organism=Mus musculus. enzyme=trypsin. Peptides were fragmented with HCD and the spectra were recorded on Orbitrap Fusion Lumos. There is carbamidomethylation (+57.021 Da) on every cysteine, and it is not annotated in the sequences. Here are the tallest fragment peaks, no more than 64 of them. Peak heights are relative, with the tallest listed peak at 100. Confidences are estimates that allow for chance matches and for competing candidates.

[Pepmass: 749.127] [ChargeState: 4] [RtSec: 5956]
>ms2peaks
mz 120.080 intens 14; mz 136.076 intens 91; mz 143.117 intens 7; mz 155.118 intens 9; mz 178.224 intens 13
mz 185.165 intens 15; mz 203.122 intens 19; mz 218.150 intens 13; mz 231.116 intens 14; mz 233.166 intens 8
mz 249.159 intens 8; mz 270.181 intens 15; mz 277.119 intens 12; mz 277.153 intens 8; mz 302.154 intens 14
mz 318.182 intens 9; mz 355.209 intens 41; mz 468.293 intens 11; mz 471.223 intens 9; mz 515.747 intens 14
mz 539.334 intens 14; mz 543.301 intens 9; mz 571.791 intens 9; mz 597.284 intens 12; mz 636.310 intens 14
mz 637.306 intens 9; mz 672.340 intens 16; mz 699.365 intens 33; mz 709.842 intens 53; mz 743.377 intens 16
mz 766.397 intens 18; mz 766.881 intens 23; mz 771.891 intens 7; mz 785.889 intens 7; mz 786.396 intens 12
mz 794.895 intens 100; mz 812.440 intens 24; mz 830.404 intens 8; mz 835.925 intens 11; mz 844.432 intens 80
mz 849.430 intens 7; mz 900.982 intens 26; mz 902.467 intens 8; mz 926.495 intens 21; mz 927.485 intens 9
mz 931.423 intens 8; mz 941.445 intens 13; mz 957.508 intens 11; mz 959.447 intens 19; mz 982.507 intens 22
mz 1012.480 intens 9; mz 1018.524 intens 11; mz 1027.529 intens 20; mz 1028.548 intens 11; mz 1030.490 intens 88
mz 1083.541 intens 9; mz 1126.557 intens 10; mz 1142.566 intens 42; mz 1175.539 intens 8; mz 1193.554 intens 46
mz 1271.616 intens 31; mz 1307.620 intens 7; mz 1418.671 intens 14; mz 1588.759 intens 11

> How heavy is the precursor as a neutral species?
2992.479 Da, where the mass equals 4 times (m/z − 1.00728).

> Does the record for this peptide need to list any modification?
No, nothing to report.

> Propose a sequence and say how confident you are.
VMALQEASEAYLVGLFEDTNLCAIHAK
ID confidence: high
Could also be: none

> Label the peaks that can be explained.
immonium F 120.080, immonium Y 136.076, a2 203.122, y2 218.150, b2 231.116, int(YL-CO) 249.159, int(LVG) 270.181, int(FE) 277.119, int(YL) 277.153, b3 302.154, int(GLF) 318.182, y3 355.209, y4 468.293, y5 539.334, b5 543.301, y10++ 571.791, y11++ 636.310, b6 672.340, y6 699.365, y12++ 709.842, b7 743.377, y13++ 766.397, y14-H2O++ 785.889, y14-H2O++ isotope 786.396, y14++ 794.895, y7 812.440, b8 830.404, y15-NH3++ 835.925, y15++ 844.432, y16++ 900.982, y8 926.495, b9-H2O 941.445, b9 959.447, y17++ 982.507, b10-H2O 1012.480, y9 1027.529, b10 1030.490, y10 1142.566, b11-H2O 1175.539, b11 1193.554, y11 1271.616, y12 1418.671, y14 1588.759

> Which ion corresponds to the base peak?
You are looking at y14++ at m/z 794.895, which corresponds to the last 14 residues (GLFEDTNLCAIHAK), charge 2+.

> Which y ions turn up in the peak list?
y2, y3, y4, y5, y6, y7, y8, y9, y10, y11, y12, y13, y14, y15, y16 and y17.

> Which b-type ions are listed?
b2, b3, b5, b6, b7, b8, b9, b10 and b11.